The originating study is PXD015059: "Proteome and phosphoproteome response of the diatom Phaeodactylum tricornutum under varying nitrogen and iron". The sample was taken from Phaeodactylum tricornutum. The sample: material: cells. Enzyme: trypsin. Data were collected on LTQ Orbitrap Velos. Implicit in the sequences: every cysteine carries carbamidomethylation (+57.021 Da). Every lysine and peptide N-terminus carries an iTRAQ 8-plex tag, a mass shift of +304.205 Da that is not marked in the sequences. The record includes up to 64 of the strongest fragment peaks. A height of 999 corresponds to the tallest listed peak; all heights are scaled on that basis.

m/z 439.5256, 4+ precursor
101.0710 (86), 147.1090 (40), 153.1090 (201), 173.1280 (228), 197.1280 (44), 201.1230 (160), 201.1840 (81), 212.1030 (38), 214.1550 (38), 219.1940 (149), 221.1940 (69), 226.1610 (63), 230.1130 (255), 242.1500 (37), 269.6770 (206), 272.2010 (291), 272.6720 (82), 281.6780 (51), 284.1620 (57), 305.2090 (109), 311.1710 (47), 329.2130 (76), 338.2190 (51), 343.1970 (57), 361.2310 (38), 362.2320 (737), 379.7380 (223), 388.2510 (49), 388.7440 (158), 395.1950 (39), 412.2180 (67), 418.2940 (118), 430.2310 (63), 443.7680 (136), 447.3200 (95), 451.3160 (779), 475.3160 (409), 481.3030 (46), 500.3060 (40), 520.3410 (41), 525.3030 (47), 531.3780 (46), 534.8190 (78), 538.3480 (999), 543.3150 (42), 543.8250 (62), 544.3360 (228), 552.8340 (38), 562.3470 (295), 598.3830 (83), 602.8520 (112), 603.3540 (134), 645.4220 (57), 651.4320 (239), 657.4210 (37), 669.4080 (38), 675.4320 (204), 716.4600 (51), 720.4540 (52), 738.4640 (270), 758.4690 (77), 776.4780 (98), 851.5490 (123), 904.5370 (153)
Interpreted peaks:
imm. Q	101.0710
internal IS-CO	173.1280
internal IS	201.1230
internal TQ-H2O	212.1030
internal QL-CO	214.1550
y1++	226.1610
internal TQ	230.1130
internal QL	242.1500
y2++	269.6770
intact tag	305.2090
internal LTQ	343.1970
b1	362.2320
internal SLTQ	430.2310
a2	447.3200
y1	451.3160
b2	475.3160
y6-H2O++	481.3030
y2-H2O	520.3410
y2	538.3480
b3-H2O	544.3360
b3	562.3470
y3	651.4320
b4-H2O	657.4210
b4	675.4320
y4-H2O	720.4540
y4	738.4640
b5-H2O	758.4690
b5	776.4780
y5	851.5490
b6	904.5370
Call: GISLTQLSLSK
Probability: 99%
Modifications: only the fixed ones
Chemical formula: C64[13C]14H139N19[15N]2O23
Cleavages seen: 10 of 10
Species: Phaeodactylum tricornutum
Precursor neutral mass: 1754.073 Da
Order taken from the database: none